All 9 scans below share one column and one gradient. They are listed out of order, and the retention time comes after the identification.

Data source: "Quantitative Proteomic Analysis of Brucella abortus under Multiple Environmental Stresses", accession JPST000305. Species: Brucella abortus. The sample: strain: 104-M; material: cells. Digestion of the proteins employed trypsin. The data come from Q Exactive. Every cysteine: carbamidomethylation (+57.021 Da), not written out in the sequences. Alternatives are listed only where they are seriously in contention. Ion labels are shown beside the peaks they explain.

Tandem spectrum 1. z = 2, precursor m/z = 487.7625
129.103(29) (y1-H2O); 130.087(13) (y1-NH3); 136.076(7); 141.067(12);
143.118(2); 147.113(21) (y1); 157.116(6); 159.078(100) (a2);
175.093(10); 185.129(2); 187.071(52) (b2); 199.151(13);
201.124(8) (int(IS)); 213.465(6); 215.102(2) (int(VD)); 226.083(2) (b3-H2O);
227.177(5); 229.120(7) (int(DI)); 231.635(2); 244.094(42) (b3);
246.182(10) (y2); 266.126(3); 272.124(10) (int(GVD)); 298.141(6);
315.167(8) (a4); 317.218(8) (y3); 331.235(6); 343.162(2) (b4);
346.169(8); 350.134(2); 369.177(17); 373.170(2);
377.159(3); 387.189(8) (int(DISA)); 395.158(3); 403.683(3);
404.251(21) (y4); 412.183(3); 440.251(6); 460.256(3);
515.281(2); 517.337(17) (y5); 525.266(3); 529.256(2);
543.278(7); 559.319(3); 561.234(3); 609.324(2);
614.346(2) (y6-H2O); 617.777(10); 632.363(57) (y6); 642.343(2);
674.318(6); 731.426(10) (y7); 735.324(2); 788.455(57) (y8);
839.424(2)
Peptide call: DAGVDISAVK
P(correct): 0.99
RT: 35.0 min

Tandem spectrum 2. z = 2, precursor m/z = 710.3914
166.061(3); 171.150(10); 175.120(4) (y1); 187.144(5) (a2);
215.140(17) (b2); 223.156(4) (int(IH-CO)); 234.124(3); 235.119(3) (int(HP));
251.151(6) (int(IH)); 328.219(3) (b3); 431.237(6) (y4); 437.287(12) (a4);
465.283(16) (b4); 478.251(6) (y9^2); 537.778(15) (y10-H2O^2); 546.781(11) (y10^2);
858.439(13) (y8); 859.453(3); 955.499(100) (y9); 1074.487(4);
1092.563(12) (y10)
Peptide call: TLIHPGQIEAANR
P(correct): 0.99
RT: 32.9 min

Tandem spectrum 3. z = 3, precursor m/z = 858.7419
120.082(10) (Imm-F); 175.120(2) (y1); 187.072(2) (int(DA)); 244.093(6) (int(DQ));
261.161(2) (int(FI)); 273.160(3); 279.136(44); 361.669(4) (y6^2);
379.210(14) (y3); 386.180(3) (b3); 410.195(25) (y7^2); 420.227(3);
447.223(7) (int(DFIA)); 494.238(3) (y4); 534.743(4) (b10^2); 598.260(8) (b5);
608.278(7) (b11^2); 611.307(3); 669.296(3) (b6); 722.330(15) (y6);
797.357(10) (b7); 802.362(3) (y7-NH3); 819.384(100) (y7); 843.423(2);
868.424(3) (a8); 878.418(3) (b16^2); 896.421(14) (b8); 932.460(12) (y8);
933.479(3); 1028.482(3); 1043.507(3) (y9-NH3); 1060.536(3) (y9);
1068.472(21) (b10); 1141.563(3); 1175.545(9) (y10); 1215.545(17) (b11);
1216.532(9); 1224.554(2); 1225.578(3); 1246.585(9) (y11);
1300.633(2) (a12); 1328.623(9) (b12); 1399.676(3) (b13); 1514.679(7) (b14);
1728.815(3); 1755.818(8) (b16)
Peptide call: DRNPDAQVGDFIADQLPPMDFGR
P(correct): 0.99
RT: 69.8 min

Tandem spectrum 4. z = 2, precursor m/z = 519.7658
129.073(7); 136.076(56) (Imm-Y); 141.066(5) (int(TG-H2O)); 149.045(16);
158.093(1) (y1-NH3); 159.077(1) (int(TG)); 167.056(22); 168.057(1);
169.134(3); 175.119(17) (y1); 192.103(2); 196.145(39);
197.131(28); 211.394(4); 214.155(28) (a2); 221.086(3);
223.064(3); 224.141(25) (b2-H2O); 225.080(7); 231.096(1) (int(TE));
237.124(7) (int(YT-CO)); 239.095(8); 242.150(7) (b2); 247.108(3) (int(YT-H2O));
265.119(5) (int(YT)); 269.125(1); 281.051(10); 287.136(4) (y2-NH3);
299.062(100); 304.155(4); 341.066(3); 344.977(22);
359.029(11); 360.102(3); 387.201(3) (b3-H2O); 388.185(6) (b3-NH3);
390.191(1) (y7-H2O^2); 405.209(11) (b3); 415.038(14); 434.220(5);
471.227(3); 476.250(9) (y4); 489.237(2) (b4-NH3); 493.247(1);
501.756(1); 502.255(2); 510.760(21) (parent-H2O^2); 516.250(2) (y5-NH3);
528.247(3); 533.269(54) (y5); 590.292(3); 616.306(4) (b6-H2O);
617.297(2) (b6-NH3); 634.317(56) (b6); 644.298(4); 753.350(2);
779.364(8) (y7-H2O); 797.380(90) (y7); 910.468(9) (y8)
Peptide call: QLYTGATER
P(correct): 0.99
RT: 21.9 min

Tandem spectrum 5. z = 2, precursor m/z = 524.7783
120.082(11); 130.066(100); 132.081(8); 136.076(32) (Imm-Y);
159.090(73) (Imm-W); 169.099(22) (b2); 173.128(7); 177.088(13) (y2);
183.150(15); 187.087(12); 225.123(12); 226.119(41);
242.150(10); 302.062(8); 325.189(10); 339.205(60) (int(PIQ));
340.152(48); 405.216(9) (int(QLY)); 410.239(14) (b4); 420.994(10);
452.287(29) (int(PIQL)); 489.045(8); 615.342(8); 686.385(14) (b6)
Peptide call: APIQLYWAS
P(correct): 0.98
RT: 65.8 min

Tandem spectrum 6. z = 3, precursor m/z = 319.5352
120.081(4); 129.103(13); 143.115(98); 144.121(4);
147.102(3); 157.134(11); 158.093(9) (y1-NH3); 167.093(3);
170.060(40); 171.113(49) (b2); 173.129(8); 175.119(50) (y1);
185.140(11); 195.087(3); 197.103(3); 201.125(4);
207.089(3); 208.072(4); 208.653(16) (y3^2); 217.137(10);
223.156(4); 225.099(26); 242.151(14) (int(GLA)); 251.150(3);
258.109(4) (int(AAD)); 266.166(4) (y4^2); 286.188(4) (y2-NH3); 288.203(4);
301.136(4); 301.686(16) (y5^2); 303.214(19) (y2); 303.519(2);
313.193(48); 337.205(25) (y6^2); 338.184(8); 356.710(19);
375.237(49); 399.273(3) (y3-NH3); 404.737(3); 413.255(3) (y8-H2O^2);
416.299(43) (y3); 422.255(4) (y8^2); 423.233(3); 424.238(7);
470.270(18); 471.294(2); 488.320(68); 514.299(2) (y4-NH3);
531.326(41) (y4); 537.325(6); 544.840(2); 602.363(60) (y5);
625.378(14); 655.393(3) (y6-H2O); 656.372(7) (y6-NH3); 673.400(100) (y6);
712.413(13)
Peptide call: LGLAADLKR
P(correct): 0.99
RT: 33.2 min

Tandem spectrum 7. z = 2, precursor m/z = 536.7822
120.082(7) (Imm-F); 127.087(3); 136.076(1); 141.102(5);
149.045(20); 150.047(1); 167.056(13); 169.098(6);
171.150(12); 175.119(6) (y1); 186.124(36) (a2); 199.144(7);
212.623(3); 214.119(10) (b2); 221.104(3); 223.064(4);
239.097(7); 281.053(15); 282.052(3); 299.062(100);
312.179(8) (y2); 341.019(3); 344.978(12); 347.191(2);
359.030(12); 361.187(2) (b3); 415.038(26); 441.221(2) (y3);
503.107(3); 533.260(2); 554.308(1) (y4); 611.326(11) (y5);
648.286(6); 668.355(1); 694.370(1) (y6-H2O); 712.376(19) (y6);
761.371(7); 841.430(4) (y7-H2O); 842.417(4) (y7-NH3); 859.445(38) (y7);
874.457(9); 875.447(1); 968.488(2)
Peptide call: NVFTGLEHR
P(correct): 0.99
Likely also present: VVILDADAEK, charge 2, m/z 536.80; its peaks: b2 = 199.144; y3 = 347.191; y5 = 533.260; y6 = 648.286; y7 = 761.371; y8 = 874.457
RT: 37.5 min

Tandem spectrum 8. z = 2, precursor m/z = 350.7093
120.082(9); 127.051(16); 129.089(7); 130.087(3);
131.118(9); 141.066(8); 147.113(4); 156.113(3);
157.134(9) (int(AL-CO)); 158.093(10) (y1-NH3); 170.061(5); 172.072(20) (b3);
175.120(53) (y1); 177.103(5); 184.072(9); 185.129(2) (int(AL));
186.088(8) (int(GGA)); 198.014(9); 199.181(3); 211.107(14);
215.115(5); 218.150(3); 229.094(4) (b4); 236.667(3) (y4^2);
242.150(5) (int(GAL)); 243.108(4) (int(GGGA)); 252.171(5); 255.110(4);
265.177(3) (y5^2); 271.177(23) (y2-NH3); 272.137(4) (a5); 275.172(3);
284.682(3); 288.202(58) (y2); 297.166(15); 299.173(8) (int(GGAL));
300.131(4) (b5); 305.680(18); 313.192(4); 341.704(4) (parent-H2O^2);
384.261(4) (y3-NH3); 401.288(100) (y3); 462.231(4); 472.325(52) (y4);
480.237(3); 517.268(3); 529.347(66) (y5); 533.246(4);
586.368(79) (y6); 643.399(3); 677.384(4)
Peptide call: GGGGALLR
P(correct): 0.99
RT: 21.8 min

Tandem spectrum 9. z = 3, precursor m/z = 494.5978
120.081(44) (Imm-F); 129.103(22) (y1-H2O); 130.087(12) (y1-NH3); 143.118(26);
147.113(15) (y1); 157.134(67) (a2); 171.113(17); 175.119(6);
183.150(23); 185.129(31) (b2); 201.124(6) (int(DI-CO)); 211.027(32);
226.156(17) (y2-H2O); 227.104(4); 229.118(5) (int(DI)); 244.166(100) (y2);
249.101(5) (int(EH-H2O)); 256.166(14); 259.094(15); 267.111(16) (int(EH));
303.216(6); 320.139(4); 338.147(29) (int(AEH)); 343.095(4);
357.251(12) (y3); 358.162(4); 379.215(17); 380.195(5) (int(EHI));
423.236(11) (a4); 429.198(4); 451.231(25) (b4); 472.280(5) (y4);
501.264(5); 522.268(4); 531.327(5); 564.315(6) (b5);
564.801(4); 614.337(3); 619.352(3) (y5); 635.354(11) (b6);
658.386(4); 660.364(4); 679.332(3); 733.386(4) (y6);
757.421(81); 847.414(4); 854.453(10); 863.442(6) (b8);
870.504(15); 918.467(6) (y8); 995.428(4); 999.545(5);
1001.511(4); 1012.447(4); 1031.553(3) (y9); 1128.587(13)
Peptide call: LAEHIANNFDIPK
P(correct): 0.99
RT: 44.5 min